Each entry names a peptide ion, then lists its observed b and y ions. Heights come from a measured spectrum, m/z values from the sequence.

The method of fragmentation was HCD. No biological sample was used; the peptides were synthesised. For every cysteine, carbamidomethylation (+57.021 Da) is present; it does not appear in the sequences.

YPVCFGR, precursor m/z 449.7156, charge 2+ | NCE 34
175.119(100) <y1>
232.140(5) <y2>
261.123(7) <b2>
368.184(20) <y6^2+>
379.209(13) <y3>
539.240(73) <y4>
638.308(60) <y5>
735.361(35) <y6>

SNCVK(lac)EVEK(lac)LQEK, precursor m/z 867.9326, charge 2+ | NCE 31
147.113(27) <y1>
202.082(36) <b2>
276.155(22) <y2>
362.113(1) <b3>
404.214(36) <y3>
517.298(35) <y4>
637.846(2) <y9^2+>
687.380(3) <y10^2+>
717.414(49) <y5>
790.340(1) <b6>
794.880(1) <b12^2+>
846.457(75) <y6>
945.525(50) <y7>
1074.568(87) <y8>
1218.567(2) <b9>
1274.684(100) <y9>
1373.752(24) <y10>

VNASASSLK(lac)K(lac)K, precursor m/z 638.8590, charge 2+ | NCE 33
147.113(10) <y1>
214.119(100) <b2>
285.156(29) <b3>
347.229(45) <y2>
372.188(5) <b4>
374.234(1) <y5^2+>
443.225(2) <b5>
547.345(37) <y3>
660.429(16) <y4>
747.461(29) <y5>
834.493(77) <y6>
905.530(63) <y7>
992.562(72) <y8>
1063.599(67) <y9>
1177.642(14) <y10>

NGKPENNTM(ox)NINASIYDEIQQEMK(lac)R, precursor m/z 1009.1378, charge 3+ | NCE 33
175.119(81) <y1>
506.276(32) <y3>
615.283(41) <b11^2+>
635.318(38) <y4>
763.377(73) <y5>
891.435(100) <y6>
1004.519(38) <y7>
1133.562(46) <y8>
1248.589(74) <y9>
1411.652(97) <y10>
1611.768(43) <y12>

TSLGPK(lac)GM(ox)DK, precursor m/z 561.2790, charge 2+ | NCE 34
147.113(9) <y1>
189.087(32) <b2>
262.140(5) <y2>
302.171(2) <b3>
359.193(6) <b4>
382.186(48) <y6^2+>
409.175(4) <y3>
410.697(42) <y7^2+>
466.197(33) <y4>
467.239(16) <y8^2+>
666.313(10) <y5>
763.365(46) <y6>
820.387(100) <y7>
933.471(24) <y8>

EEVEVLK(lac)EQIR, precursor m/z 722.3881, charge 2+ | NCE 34
175.119(44) <y1>
259.092(55) <b2>
288.203(9) <y2>
358.161(16) <b3>
416.262(14) <y3>
429.756(3) <y6^2+>
487.203(16) <b4>
545.304(37) <y4>
586.272(3) <b5>
745.420(75) <y5>
858.504(100) <y6>
957.573(62) <y7>
1086.615(69) <y8>
1185.684(31) <y9>
1314.726(3) <y10>